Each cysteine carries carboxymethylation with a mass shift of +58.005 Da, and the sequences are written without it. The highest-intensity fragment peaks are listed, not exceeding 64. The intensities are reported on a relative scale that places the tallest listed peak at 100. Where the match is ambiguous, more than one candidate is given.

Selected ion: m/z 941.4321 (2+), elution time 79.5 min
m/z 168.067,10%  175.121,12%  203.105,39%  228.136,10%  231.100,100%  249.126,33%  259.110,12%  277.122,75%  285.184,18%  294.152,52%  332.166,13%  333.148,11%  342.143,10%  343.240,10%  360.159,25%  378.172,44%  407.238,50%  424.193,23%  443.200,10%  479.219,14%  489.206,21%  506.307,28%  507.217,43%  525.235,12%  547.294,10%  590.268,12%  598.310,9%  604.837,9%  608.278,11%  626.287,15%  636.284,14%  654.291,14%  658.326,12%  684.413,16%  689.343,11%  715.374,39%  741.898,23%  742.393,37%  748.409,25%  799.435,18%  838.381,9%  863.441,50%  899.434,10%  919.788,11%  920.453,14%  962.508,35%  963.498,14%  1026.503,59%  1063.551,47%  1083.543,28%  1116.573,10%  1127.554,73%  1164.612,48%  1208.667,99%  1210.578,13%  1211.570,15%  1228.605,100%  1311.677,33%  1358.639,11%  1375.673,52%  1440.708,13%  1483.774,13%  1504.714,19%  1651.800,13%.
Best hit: TEFEFTTYDNQVLM[Oxidation]K
ID confidence: confident, 99%
Chemical formula: C84H124N18O29S; Calculated mass: 1880.8502 Da; Precursor mass error: -0.3 ppm; Bond coverage: 11 of 14
Peak labels: 294.152 is y2+ | 407.238 is y3+ | 506.307 is y4+ | 748.409 is y6+ | 863.441 is y7+ | 1026.503 is y8+ | 1127.554 is y9+ | 1228.605 is y10+ | 1375.673 is y11+ | 1504.714 is y12+ | 1651.800 is y13+ | 231.100 is b2+ | 378.172 is b3+ | 507.217 is b4+ | 654.291 is b5+ | 277.122 is y2-NH3+ | 343.240 is y3-CH4SO+ | 684.413 is y6-CH4SO+ | 799.435 is y7-CH4SO+ | 962.508 is y8-CH4SO+ | 1063.551 is y9-CH4SO+ | 1164.612 is y10-CH4SO+ | 1210.578 is y10-H2O+ | 1211.570 is y10-NH3+ | 1311.677 is y11-CH4SO+ | 1358.639 is y11-NH3+ | 360.159 is b3-H2O+ | 489.206 is b4-H2O+ | 838.381 is b7-H2O+ | 203.105 is a2+ | 479.219 is a4+ | 626.287 is a5+ | 228.136 is int. QV | 249.126 is int. FT | 424.193 is int. FEF

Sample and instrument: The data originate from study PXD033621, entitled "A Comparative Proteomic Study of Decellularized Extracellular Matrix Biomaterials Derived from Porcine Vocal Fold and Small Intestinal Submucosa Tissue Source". Organism: Sus scrofa. The sample: material: small intestinal submucosa; treatment: decellularized (commercial). The digestion used trypsin. Which instrument? Orbitrap Fusion.